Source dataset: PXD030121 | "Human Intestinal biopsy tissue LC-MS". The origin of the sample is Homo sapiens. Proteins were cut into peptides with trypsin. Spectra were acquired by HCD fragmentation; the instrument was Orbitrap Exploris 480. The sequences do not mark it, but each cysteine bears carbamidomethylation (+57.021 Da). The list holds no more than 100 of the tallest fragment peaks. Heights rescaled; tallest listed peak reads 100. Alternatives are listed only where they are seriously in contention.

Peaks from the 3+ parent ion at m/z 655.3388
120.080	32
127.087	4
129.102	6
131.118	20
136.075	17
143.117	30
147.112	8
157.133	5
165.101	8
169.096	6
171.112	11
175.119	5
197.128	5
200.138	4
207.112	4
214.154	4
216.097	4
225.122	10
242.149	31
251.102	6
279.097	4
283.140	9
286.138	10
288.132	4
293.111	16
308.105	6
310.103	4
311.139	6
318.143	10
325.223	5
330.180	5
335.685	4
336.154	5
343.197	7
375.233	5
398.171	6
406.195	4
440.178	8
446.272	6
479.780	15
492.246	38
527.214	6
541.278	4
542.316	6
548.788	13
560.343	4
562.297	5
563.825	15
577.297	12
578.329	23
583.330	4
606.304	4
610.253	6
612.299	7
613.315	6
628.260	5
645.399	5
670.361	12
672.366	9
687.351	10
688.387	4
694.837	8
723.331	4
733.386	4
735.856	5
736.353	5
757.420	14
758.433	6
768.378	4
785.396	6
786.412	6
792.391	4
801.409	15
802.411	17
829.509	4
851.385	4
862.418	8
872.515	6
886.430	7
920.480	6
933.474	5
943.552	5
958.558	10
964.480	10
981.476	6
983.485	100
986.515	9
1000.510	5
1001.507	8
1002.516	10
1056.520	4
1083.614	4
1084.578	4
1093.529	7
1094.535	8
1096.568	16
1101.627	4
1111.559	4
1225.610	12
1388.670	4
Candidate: GLDYASQQGTAALQK(carb)ELK
Confidence: 0.30
Competing matches: GLDYASQQGTAALQKELK(carb), probability 0.05; another sequence or form, probability 0.65
The peaks do not settle the modification site.
Peak assignments (best match): 143.117: a2 | 136.075: Y immonium | 670.361: y12-H2O 2+ | 171.112: b2 | 286.138: b3 | 147.112: y1 | 872.515: y7 | 129.102: y1-H2O | 542.316: y10-H2O 2+ | 943.552: y8 | 1083.614: y10-H2O | 688.387: y5 | 560.343: y4 | 1101.627: y10